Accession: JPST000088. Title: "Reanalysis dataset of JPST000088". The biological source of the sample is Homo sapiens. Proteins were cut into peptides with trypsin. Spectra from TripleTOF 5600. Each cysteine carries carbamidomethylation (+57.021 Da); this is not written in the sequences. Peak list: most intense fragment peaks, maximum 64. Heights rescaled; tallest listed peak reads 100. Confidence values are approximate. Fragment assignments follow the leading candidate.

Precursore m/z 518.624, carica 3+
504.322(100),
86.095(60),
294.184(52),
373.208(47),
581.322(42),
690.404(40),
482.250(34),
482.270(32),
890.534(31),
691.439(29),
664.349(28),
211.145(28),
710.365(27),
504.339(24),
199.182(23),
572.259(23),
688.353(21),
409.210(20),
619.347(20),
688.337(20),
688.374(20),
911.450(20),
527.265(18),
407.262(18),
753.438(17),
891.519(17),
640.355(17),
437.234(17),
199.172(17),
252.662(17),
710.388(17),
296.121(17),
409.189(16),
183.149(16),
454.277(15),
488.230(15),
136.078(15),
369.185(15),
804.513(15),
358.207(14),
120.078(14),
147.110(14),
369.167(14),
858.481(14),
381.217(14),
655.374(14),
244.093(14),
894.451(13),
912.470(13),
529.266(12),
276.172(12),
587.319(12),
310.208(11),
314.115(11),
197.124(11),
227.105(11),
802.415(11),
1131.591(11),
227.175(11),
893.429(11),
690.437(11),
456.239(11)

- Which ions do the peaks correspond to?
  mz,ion
86.095,imm(L/I)
147.110,y1+
199.182,a2+
227.175,b2+
373.208,y3+
488.230,y4+
664.349,y12++
688.353,y6+
753.438,b7+
1131.591,y10+

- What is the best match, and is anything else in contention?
  ILPVLCGLTVDPEK 0.99